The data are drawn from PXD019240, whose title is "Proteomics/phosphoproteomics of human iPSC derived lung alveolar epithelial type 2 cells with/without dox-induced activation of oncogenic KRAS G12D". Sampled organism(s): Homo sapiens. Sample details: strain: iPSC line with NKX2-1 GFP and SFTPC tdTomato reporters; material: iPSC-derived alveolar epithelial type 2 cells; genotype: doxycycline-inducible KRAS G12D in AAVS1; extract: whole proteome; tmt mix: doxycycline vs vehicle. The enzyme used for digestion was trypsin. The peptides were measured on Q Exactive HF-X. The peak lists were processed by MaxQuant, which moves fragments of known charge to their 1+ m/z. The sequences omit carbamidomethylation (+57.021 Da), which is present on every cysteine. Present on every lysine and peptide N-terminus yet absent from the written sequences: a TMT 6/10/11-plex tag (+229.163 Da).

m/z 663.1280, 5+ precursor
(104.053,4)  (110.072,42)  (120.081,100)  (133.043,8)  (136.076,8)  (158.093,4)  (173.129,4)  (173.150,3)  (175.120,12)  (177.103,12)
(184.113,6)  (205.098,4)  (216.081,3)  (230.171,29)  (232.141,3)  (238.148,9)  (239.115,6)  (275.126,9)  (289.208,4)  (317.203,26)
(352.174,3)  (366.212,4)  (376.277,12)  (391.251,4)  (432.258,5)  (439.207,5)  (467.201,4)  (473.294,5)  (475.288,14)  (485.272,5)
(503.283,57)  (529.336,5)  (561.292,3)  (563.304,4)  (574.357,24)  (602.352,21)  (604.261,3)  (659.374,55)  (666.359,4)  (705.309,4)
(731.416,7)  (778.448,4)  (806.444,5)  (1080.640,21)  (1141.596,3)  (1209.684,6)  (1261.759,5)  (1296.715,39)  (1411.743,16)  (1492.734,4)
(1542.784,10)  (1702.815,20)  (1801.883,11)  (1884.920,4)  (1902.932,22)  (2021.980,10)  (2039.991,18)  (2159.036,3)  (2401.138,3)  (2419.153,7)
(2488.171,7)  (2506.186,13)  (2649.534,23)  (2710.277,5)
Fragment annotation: y1 at 175.12, y2 at 232.14, y4 at 432.26, y6 at 666.36, y8 at 1080.64, y9 at 1209.68, y10 at 1296.72, y11 at 1411.74, y12 at 1542.78, y13 at 1702.82, y14 at 1801.88, y15 at 1902.93, y16 at 2039.99, y20 at 2419.15, y21 at 2506.19, y23 at 2710.28, b1 at 317.20, b2 at 503.28, b3 at 602.35, b4 at 659.37, b5 at 806.44, y1-NH3 at 158.09, y15-H2O at 1884.92, y16-H2O at 2021.98, y17-H2O at 2159.04, y20-H2O at 2401.14, y21-H2O at 2488.17, b2-H2O at 485.27, b12-H2O at 1492.73, a1 at 289.21, a2 at 475.29, a3 at 574.36, a5 at 778.45, int. GF-CO at 177.10, int. GF at 205.10, int. HT at 239.12, int. HH at 275.13, immonium M at 104.05, immonium H at 110.07, immonium F at 120.08, immonium C(cam) at 133.04, immonium Y at 136.08, whole tag at 230.17
Peptide: SWVGFSGGQHHTVCMDSEGKAYSLGR (0.99)
Calculated monoisotopic mass: 3310.6017 Da | Protein match: Regulator of chromosome condensation (RCC1, P18754) | Taxon: Homo sapiens | Precursor neutral mass: 3310.604 Da